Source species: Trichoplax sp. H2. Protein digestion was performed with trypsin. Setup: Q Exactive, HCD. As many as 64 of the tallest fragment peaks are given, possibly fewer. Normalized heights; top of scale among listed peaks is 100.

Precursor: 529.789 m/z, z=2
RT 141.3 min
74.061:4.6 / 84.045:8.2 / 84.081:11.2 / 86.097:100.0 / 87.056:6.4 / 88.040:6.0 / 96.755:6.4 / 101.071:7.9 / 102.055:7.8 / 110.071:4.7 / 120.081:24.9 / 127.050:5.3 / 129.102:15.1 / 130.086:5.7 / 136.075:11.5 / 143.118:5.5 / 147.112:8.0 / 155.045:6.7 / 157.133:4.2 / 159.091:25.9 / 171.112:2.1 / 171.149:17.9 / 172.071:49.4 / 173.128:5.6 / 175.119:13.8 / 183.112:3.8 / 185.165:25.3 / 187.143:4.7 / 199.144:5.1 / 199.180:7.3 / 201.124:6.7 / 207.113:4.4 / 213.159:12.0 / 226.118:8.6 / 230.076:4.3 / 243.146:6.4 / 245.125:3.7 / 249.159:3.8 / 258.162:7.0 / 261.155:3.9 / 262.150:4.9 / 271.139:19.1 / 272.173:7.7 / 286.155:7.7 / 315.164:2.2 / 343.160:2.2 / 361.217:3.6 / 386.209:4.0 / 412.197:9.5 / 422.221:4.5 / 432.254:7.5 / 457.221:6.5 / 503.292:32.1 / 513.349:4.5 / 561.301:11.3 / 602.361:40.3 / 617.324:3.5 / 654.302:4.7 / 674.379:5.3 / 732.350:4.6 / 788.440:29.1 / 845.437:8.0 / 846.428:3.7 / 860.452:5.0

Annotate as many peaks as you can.
175.12 = y1 +R | 262.15 = y2 +S | 361.22 = y3 +V | 432.25 = y4 +A | 503.29 = y5 +A | 602.36 = y6 +V | 788.44 = y7 +W | 172.07 = b2 +GN | 271.14 = b3 +V | 457.22 = b4 +W | 245.13 = y2-NH3 | 386.21 = y7-NH3^2 | 155.05 = b2-NH3 | 243.15 = a3 | 87.06 = N immonium | 159.09 = W immonium

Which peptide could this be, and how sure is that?
GNVWVAAVSR
Confidence: 99%

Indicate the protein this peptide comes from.
MHD domain-containing protein (TRIADDRAFT_64000, B3RZ74, Trichoplax adhaerens), residues 61 to 70.

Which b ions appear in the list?
b2, b3 and b4.

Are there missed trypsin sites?
Missed sites: 0.